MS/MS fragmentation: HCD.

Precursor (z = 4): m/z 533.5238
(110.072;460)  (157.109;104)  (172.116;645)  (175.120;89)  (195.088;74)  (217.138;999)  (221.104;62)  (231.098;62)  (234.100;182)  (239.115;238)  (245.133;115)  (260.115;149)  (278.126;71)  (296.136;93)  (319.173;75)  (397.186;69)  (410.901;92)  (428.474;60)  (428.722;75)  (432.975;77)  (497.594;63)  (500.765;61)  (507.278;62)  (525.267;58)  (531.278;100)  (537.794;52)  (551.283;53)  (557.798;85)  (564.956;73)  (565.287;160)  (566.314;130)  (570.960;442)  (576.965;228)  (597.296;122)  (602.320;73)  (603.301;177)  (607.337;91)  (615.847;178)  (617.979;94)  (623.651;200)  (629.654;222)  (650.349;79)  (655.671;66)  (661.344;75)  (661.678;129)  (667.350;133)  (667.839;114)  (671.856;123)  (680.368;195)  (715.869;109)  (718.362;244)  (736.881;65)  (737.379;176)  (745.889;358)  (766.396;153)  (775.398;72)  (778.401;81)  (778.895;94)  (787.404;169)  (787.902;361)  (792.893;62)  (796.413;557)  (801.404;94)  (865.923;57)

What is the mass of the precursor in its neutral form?
2130.066 Da. Working: subtract the proton mass 1.00728 from the m/z, then multiply by 4.

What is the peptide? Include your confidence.
MLGTHTMEVTVYHRRGSR
Probability: 99%
Also possible: none

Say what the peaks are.
imm H: 110.072
y1-H2O: 157.109
y1: 175.120
a2: 217.138
int(TH-H2O): 221.104
int(TH): 239.115
b2: 245.133
int(GTH-H2O): 278.126
int(GTH): 296.136
y3: 319.173
int(GTHT): 397.186
y10(3+): 410.901
y12(3+): 497.594
y17(4+): 500.765
y8-NH3(2+): 507.278
y13(3+): 531.278
y9-NH3(2+): 557.798
y9(2+): 566.314
y14(3+): 576.965
y10-NH3(2+): 607.337
y10(2+): 615.847
y16(3+): 629.654
y17(3+): 667.350
y11-NH3(2+): 671.856
y11(2+): 680.368
y12-H2O(2+): 736.881
y12-NH3(2+): 737.379
y12(2+): 745.889
y13-H2O(2+): 787.404
y13-NH3(2+): 787.902
y13(2+): 796.413